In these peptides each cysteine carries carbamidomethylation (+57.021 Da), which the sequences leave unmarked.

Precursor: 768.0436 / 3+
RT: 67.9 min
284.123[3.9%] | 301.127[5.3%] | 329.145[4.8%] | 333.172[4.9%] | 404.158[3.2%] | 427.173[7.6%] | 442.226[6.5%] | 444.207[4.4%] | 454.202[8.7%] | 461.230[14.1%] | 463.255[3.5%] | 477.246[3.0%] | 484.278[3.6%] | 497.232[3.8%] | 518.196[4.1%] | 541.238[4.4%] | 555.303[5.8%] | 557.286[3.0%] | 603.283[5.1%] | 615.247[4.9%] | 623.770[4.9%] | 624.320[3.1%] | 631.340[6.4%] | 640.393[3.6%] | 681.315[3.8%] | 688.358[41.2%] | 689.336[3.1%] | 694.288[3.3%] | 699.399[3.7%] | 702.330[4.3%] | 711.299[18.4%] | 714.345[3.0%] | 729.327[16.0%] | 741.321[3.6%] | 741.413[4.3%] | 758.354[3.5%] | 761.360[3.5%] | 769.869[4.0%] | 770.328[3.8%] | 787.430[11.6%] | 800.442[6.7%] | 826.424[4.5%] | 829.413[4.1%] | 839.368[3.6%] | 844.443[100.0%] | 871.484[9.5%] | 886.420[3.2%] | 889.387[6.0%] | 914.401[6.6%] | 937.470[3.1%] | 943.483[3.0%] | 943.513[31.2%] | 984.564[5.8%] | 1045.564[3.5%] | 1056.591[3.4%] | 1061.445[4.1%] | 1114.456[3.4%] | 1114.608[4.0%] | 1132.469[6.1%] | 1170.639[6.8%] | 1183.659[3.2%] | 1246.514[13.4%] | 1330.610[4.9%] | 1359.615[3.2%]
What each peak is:
- 844.443: y(9)
- 688.358: y(7)
- 943.513: y(10)
- 729.327: b(8)
- 461.230: y(4)
- 1246.514: b(15)
- 787.430: y(8)
- 427.173: b(5)-H2O
- 1170.639: y(13)
- 914.401: b(11)
- 631.340: y(6)
- 1132.469: b(13)
- 301.127: b(3)
- 333.172: y(3)
- 826.424: y(9)-H2O
- 444.207: y(4)-NH3
- 1061.445: b(12)
- 839.368: b(10)-H2O
- 463.255: y(10)-H2O(2+)
- 1114.456: b(13)-H2O
- 1056.591: y(11)
- 1359.615: b(16)
- 557.286: y(5)-NH3
Likeliest peptide: GGWGSGNLGAGM(+15.99)AGGLVGVGGIQGEK, high
Modified residues: oxidation on M12
Elemental formula: C97H156N30O33S
Calculated monoisotopic mass: 2301.1172 Da
Taxon: Bos taurus
Observed mass: 2301.109 Da
Stretches of unproven order: G1-W3, G4-L8, G9-G11, G21-I22, G24-K26

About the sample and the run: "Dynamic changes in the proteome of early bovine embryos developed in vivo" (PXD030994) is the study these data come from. Sample organism: Bos taurus. Sample conditions: strain: Holstein (donor dams); material: pooled embryos; setting: developed in vivo; time: blastocyst. The protease here was trypsin. Data were collected on timsTOF Pro.